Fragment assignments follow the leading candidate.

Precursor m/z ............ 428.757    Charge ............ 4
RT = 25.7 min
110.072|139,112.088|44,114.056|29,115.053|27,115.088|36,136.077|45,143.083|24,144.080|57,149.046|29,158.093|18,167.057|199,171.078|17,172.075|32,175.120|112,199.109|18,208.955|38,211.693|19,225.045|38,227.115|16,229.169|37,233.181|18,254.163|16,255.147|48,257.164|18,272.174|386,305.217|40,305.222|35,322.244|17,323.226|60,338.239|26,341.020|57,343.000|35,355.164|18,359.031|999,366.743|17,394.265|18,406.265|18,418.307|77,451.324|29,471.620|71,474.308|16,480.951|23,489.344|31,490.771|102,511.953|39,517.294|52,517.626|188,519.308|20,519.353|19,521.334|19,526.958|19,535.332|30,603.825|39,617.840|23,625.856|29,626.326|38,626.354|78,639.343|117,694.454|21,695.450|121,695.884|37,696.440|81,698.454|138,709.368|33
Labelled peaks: 175.120: y1 +R; 272.174: y2 +P; 626.326: y5 +PQE; 490.771: y8++ +PTR; 418.307: b1 +(tmtpro)-L; 489.344: b2 +A; 366.743: b4++ +SR; 480.951: b10+++; 158.093: y1-NH3; 254.163: y2-H2O; 255.147: y2-NH3; 603.825: y10-NH3++; 639.343: y11-NH3++; 406.265: b5-H2O++; 535.332: b7-NH3++; 355.164: internal PQE; 709.368: internal PTRPQE; 112.088: imm R-NH3; 305.217: intact tag
Leading candidate: (tmtpro)-LASRPTRPQEPR (prob. 90%)
Mods: a TMTpro tag on the N-terminus
Elemental formula: C67[13C]7H127N23[15N]2O21
Calculated mass: 1710.9814 Da
Bonds covered: 6 of 11
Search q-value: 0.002
Protein match: La-related protein 1 (Larp1, Q6ZQ58)
Residues: 241-252
Species: Mus musculus
Neutral mass: 1710.999 Da

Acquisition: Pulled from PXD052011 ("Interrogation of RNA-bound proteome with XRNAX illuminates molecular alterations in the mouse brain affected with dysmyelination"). Sample organism: Mus musculus. Conditions of this sample: material: whole brain. The protease used was trypsin. These are HCD spectra acquired on Q Exactive HF-X.